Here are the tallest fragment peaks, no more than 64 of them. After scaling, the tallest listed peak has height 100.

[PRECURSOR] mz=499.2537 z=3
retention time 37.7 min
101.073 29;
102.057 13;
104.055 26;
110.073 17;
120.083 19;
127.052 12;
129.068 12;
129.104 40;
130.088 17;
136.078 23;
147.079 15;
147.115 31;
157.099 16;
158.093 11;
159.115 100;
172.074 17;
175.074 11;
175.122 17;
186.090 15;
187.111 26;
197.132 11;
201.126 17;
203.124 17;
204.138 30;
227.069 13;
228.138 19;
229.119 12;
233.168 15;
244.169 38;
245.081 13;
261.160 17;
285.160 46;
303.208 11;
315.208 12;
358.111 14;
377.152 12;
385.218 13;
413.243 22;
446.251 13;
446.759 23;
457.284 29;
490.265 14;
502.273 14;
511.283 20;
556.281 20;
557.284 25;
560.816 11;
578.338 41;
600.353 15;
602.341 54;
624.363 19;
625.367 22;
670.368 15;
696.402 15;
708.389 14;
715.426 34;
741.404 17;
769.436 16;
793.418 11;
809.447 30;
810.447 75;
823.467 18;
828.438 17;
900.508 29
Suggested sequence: EDMVEAINHPVNK (confidence 0.99)
Mods: none | Elemental formula: C63H102N18O22S | Calculated monoisotopic mass: 1494.7137 Da | Backbone bonds with an ion: 8 of 12 | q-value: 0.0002 | Neutral mass: 1494.739 Da | Stretches of unproven order: E1-D2, A6-I7, N8-H9, P10-V11
Assigned peaks: y1+ at 147.115 | y2+ at 261.160 | y4+ at 457.284 | y6+ at 708.389 | y8++ at 446.759 | y9++ at 511.283 | y10++ at 560.816 | b2+ at 245.081 | y1-H2O+ at 129.104 | y1-NH3+ at 130.088 | y9-H2O++ at 502.273 | b2-H2O+ at 227.069 | b3-H2O+ at 358.111 | a1+ at 102.057 | immonium M at 104.055 | immonium H at 110.073

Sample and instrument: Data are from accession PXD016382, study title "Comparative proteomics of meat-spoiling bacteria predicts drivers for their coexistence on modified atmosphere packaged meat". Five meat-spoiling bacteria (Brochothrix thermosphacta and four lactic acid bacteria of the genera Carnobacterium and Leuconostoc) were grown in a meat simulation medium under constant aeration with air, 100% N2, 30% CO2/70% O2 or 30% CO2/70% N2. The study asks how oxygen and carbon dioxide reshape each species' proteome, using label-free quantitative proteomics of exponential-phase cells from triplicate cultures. Peptides were produced with trypsin as the protease. Data were collected with HCD fragmentation on Q Exactive HF-X.